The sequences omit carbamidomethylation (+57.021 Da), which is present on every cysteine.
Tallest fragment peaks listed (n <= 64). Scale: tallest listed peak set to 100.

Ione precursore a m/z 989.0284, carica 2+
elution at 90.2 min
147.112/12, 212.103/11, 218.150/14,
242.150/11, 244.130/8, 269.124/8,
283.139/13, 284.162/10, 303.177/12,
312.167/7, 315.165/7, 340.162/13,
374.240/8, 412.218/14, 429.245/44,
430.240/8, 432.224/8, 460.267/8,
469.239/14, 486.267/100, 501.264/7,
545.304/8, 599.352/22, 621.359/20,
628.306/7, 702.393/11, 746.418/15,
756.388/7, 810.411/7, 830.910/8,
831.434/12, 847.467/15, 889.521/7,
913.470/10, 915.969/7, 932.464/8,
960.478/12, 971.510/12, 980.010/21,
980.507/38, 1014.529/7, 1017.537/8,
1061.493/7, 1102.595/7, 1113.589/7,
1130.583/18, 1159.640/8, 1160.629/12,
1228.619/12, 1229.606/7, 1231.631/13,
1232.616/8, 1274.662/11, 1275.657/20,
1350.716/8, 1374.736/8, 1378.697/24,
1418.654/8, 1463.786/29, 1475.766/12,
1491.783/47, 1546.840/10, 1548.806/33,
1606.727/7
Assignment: FVGRLEEEGITFIGPNAK
Match confidence: 99%
Modified residues: none
Formula: C90H141N23O27
Calculated mass: 1976.0367 Da
Mass error: +2.8 ppm
Intensity explained: 63%
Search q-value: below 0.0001
Explained peaks: y1 (147.112); internal-PN (212.103); y2 (218.150); internal-GPN (269.124); internal-PNA (283.139); y3-NH3 (315.165); internal-GPNA (340.162); y4-NH3 (412.218); y4 (429.245); b4 (460.267); y5-NH3 (469.239); y5 (486.267); y6 (599.352); b6 (702.393); y7 (746.418); b7 (831.434); y8 (847.467); b17^2+ (915.969); b8 (960.478); prec-NH3^2+ (980.507); a10 (1102.595); b10 (1130.583); b11 (1231.631); y12 (1275.657); b12 (1378.697); a13 (1463.786); b13 (1491.783); b14 (1548.806)

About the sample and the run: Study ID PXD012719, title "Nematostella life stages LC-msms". Sample species: Nematostella vectensis. Protease for the digest: trypsin. The measurements used Q Exactive as the mass spectrometer and HCD for fragmentation.